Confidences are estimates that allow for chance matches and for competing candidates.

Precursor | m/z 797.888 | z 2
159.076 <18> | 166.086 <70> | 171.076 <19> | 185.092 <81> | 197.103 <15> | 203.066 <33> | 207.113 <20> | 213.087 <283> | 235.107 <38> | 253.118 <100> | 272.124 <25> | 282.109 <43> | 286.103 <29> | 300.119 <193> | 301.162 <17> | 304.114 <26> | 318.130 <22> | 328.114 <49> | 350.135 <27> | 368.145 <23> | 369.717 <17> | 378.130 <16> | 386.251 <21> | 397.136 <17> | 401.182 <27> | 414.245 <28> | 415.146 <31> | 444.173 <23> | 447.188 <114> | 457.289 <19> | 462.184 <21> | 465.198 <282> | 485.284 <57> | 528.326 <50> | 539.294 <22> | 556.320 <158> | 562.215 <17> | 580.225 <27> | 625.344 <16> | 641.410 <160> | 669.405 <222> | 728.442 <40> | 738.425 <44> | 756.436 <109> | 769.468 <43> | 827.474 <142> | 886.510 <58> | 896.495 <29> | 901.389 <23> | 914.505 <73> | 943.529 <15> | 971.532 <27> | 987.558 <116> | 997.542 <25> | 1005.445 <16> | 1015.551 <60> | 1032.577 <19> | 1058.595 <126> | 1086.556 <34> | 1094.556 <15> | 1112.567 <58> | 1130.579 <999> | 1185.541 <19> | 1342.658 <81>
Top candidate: GRSIAAISASTDPDSF
Confidence: confident, 99%
Modifications: none | Chemical formula: C67H107N19O26 | Cleavages seen: 13 of 15 | Species: Caenorhabditis elegans | Precursor neutral mass: 1593.761 Da
Peak annotations: {"int. SA": 159.08, "y1+": 166.09, "int. DP-CO": 185.09, "b2-NH3+": 197.10, "int. DS": 203.07, "int. DP": 213.09, "y2-H2O+": 235.11, "y2+": 253.12, "int. PDS-H2O": 282.11, "int. STD-H2O": 286.10, "int. PDS": 300.12, "b3+": 301.16, "int. STD": 304.11, "int. DPD": 328.11, "y3-H2O+": 350.14, "y3+": 368.15, "b8-H2O++": 369.72, "a4+": 386.25, "b4+": 414.25, "int. DPDS": 415.15, "y4-H2O+": 447.19, "a5+": 457.29, "y4+": 465.20, "b5+": 485.28, "a6+": 528.33, "b6-NH3+": 539.29, "b6+": 556.32, "y5-H2O+": 562.22, "y5+": 580.23, "a7+": 641.41, "b7+": 669.41, "a8+": 728.44, "b8-H2O+": 738.43, "b8+": 756.44, "b9+": 827.47, "a10+": 886.51, "b10-H2O+": 896.50, "b10+": 914.51, "a11+": 987.56, "b11-H2O+": 997.54, "b11+": 1015.55, "b12-H2O+": 1112.57, "b12+": 1130.58, "b14+": 1342.66}

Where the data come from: Sampled organism(s): Caenorhabditis elegans. Sample conditions: strain: syp-4::ha(ie29); gfp::cosa-1(meIs8); genotype: HA-tagged SYP-4, GFP-tagged COSA-1; material: meiotic nuclei from germline; time: young adult (48 hours after L1); medium: peptone-enriched nematode growth medium with E. coli OP50; treatment: bait: anti-HA antibody (SYP-4::HA); extract: anti-HA immunoprecipitation, in-gel digestion. Enzyme: chymotrypsin.